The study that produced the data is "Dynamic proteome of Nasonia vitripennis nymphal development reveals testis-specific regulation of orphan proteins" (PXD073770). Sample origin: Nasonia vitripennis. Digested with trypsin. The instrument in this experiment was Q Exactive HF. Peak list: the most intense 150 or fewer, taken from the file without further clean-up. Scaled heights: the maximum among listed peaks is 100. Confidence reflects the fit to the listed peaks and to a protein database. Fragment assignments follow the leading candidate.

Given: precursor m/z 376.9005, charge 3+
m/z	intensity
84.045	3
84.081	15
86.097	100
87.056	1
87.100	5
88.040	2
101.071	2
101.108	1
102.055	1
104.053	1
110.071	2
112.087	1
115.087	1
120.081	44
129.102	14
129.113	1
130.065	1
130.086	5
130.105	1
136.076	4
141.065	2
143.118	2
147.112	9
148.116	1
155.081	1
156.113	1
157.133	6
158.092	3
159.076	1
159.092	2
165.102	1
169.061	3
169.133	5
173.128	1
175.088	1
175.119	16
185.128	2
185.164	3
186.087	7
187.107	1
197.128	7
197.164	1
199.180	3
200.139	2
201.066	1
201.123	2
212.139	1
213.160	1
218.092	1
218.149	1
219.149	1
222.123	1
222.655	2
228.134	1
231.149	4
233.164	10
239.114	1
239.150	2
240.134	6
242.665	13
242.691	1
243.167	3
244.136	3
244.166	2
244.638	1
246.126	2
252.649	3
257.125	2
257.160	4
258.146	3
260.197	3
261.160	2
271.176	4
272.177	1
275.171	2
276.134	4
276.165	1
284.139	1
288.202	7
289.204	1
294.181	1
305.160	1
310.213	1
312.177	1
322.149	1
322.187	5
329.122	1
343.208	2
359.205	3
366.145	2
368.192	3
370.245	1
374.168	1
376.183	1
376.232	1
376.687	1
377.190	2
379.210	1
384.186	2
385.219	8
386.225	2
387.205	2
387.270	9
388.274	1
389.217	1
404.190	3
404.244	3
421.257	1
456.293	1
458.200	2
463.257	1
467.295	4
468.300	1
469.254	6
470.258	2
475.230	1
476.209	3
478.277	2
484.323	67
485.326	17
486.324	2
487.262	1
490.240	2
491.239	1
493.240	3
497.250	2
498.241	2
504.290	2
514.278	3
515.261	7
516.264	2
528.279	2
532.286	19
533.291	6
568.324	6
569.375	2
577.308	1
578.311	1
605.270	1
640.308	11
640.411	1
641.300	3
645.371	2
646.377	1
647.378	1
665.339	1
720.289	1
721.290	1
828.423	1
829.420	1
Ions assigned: immonium L/I = 86.097; y4 = 484.323; b2-H2O^2 = 120.081; b4 = 532.286; y4 M+1 = 485.326; y1 = 175.119; immonium K-NH3 = 84.081; y4^2 = 242.665; internal FL-CO = 233.164; y3 = 387.270; b3 = 385.219; b4-NH3 = 515.261; y2 = 288.202; internal PV = 197.128; b2-NH3 = 240.134; b4 M+1 = 533.291; internal PV-CO = 169.133; immonium L/I M+1 = 87.100; b2 = 257.160; y4-NH3 = 467.295; internal QF = 276.134; y2-NH3 = 271.176; b3-NH3 = 368.192; internal VI-CO = 185.164; y4^2 M+1 = 243.167; b4-H2O = 514.278; internal QQF = 404.190; y1-NH3 = 158.092; immonium Q-NH3 = 84.045; internal FL = 261.160; b3 M+1 = 386.225; b5 = 645.371; internal QQ = 257.125; b4-NH3 M+1 = 516.264; immonium Q = 101.071; b2-H2O = 239.150; a4 = 504.290; y3 M+1 = 388.274; internal LPV = 310.213; immonium R-NH3 = 112.087; a1 = 101.108; y2 M+1 = 289.204; internal VI = 213.160; b5 M+1 = 646.377; y3-NH3 = 370.245; y4-NH3 M+1 = 468.300; immonium R = 129.113; internal QFL = 389.217; b5 M+2 = 647.378; y2-NH3 M+1 = 272.177
Sequences that fit:
1) KQQFLPVIR (99%)
Modified residues: none
Chemical formula: C53H89N15O12
Monoisotopic mass: 1127.6815 Da
Precursor mass error: -1.6 ppm
Intensity explained: 67%
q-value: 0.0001
Source protein: G domain-containing protein (107980959, A0A7M7J2Y3)
Residues: 1713-1721
Measured neutral mass: 1127.680 Da
Residues the ladder does not order: K1-Q2